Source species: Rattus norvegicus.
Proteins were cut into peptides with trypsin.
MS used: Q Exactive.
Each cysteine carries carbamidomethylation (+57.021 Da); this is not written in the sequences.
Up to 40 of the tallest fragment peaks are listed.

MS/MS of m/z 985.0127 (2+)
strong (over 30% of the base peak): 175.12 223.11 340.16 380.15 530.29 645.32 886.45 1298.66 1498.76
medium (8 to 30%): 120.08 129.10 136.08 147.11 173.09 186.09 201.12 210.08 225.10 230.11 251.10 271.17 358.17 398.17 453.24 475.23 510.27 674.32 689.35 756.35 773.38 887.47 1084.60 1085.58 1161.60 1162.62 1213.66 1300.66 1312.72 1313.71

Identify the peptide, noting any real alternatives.
TAGAGIGEVEVVIQDPTGQK (confidence 99%)

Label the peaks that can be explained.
[(530.29, "y5"), (645.32, "y6"), (886.45, "y8"), (340.16, "b5-H2O"), (1498.76, "y14"), (358.17, "b5"), (230.11, "b3"), (1213.66, "y11"), (773.38, "y7"), (1084.60, "y10"), (453.24, "b6-H2O"), (1312.72, "y12"), (129.10, "y1-H2O"), (173.09, "b2"), (756.35, "y7-NH3"), (186.09, "int. GQ"), (147.11, "y1"), (510.27, "b7-H2O")]

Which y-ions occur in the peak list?
y1, y5, y6, y7, y8, y10, y11, y12 and y14.